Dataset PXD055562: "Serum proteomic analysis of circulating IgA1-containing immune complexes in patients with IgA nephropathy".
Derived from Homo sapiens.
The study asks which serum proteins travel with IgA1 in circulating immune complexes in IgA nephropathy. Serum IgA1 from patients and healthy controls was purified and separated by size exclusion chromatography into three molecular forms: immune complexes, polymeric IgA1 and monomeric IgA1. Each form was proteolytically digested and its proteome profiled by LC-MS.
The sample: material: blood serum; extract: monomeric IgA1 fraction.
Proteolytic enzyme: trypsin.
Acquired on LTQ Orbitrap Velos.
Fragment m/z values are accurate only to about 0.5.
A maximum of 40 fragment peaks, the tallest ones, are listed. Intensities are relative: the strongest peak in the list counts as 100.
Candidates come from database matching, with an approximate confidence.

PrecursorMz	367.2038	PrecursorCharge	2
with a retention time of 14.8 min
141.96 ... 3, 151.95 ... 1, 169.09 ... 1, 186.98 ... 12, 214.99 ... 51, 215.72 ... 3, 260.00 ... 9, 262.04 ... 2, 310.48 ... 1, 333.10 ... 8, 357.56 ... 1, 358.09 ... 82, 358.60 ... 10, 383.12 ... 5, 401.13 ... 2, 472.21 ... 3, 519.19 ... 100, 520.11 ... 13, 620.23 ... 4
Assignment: not identified